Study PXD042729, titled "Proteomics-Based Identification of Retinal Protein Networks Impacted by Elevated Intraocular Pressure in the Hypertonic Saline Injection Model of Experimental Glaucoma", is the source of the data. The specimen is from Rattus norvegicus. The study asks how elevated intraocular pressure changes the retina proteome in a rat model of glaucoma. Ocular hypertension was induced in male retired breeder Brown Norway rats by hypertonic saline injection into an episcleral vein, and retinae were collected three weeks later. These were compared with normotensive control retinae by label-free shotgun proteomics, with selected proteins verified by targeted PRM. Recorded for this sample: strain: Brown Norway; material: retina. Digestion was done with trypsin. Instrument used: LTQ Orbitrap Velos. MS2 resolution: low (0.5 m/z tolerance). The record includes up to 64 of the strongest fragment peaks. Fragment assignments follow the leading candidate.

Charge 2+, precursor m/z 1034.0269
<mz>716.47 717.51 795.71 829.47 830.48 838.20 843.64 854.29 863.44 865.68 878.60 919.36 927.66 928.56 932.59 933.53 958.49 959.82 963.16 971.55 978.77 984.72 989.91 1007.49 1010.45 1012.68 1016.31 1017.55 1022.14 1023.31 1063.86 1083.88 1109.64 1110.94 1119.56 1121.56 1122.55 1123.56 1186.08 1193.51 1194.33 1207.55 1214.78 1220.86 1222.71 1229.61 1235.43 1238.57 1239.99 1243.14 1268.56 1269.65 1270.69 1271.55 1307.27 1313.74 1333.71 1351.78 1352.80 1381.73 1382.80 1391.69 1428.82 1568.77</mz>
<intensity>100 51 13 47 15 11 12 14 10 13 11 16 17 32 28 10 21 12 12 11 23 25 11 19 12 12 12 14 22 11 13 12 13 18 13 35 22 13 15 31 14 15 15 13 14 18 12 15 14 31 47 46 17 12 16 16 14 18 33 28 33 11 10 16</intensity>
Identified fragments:
  716.47 y6
  717.51 y6 iso1
  829.47 y7
  830.48 y7 iso1
  863.44 y14 2+
  958.49 y8
  984.72 y16 2+
  1109.64 b9
  1121.56 y9
  1122.55 y9 iso1
  1238.57 b10
  1268.56 y10
  1269.65 y10 iso1
  1333.71 b11-H2O
  1351.78 b11
  1381.73 y11
Candidates, best first:
- VLEGTWIFYELPSYHGR, high, 99%
Mods: none; Calculated mass: 2066.0262 Da; Bond coverage: 8 of 16; Protein match: Gamma-crystallin S (Crygs, P0C5E9); Organism: Rattus norvegicus; Order not shown by the fragments: L2-E3, G4-W6, P12-R17